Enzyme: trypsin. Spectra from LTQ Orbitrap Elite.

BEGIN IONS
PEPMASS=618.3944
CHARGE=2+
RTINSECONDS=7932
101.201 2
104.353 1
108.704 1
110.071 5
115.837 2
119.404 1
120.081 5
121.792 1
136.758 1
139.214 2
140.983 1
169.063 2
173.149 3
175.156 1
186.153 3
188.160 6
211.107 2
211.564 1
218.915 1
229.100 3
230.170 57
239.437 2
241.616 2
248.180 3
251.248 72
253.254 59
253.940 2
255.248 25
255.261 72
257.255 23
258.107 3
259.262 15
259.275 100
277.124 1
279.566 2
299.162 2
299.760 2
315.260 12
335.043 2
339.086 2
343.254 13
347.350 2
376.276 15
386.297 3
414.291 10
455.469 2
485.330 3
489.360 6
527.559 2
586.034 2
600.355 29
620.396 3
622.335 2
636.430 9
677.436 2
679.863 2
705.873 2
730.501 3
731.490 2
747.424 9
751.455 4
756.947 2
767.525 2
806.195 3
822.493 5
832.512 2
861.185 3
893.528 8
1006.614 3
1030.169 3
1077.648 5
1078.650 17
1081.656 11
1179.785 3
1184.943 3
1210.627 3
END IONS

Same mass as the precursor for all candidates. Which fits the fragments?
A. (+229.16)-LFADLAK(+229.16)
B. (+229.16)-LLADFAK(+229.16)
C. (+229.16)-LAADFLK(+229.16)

Best fit: C

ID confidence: very high
Ion assignments:
376.276: y1 +K(+229.16)
489.360: y2 +L
636.430: y3 +F
751.455: y4 +D
822.493: y5 +A
893.528: y6 +A
343.254: b1 +(+229.16)-L
414.291: b2 +A
485.330: b3 +A
600.355: b4 +D
747.424: b5 +F
315.260: a1
386.297: a2
120.081: F immonium
230.170: intact tag